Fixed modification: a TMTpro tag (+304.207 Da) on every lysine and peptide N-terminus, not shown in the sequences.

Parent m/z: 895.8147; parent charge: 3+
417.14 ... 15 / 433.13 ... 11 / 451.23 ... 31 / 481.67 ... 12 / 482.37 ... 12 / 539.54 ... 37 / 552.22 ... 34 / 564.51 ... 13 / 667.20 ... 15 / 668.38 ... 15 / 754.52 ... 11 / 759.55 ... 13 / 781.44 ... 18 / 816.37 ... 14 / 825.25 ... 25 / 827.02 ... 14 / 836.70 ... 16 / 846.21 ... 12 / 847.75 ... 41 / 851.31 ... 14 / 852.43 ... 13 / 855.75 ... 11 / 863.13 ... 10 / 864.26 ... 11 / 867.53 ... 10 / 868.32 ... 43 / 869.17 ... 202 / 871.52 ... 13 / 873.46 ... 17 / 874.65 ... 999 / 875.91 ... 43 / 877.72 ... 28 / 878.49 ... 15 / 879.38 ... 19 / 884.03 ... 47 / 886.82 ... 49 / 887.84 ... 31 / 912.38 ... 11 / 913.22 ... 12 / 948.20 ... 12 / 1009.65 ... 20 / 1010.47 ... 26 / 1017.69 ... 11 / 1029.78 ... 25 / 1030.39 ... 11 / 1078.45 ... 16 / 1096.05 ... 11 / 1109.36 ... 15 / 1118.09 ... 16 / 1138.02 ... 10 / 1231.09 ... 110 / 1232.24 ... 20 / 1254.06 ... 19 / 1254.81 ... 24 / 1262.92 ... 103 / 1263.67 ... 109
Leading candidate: TM(ox)DEDIVIQQDDEIRLK
Confidence: 90%
Lower-ranked matches: none
PTMs: oxidation on M2
Chemical formula: C102[13C]14H195N25[15N]4O40S
Mass error: +1.3 ppm
Intensity explained: 4%
Backbone bonds with an ion: 3 of 16
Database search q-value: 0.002
Protein: DNA-directed RNA polymerase II subunit RPB7 (Polr2g, P62488)
Location: 130-146
Observed mass: 2684.422 Da
Order not fixed by the main ion series: T1-D3, E4-D11, D12-L16
Identified fragments:
- y1, 451.23
- y6++, 539.54
- y14++, 1009.65

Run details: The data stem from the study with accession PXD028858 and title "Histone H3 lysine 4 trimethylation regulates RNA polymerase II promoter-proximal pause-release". Organism: Mus musculus. Recorded for this sample: strain: E14 embryonic stem cells, DPY30-mAID; material: cells; extract: immunoprecipitate; mixed conditions: vehicle (DMSO) 0 h and auxin 8 h; anti-RNA polymerase II and IgG control pull-downs. Protein cleavage by trypsin. Spectra from Orbitrap Fusion Lumos, fragmentation method CID. The fragment scans are low resolution (about ±0.5 m/z).